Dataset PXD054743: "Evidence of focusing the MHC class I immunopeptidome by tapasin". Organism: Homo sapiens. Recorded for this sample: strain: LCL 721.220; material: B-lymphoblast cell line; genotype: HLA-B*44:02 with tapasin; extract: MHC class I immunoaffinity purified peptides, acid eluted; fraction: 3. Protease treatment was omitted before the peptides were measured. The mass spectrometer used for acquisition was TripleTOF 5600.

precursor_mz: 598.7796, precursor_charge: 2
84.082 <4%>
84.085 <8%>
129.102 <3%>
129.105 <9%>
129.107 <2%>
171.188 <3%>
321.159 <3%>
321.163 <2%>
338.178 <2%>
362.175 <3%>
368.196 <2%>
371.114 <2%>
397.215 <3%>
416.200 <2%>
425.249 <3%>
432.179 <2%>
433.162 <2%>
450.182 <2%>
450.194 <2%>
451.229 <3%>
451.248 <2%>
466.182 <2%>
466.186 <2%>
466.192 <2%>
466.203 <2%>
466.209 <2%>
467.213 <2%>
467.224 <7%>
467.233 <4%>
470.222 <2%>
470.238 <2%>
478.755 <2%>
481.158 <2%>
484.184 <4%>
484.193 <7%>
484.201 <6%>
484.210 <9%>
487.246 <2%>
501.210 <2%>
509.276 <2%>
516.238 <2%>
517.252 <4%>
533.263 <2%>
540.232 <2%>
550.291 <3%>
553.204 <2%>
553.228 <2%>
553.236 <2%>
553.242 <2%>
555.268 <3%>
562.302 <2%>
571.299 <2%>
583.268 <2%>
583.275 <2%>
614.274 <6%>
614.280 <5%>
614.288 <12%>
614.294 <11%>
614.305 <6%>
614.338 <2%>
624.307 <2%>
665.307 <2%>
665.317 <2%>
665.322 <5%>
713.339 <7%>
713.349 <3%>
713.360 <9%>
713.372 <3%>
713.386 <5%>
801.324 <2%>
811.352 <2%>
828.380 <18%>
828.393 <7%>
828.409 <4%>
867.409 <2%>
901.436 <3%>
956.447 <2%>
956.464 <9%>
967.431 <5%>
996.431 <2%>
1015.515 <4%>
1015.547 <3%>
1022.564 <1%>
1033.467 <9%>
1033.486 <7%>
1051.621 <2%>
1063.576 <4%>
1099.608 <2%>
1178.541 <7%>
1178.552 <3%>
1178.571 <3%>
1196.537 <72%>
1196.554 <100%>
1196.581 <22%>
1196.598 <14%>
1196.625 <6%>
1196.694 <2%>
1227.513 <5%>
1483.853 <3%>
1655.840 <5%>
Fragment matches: precursor at 1196.55, y4 at 614.29, y5 at 713.36, y6 at 828.39, y3 at 467.22, b4 at 484.20, imm(K-NH3) at 84.08, y2-NH3 at 321.16, y2 at 338.18, y7-NH3(2+) at 470.24, y3-NH3 at 450.19, b4-H2O at 466.19, b5 at 583.28, y6-NH3 at 811.35, y7(2+) at 478.76
Assignment: [Gln->pyro-Glu]-QEKDVFERY
Confidence: good
Runners-up: none
Monoisotopic mass: 1195.5510 Da
Precursor error: -5.3 ppm
Matched intensity: 29%
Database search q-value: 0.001
From protein: Cullin-3 (CUL3, Q13618)
Protein's organism: Homo sapiens
Order taken from the database: Q1-E2, R8-Y9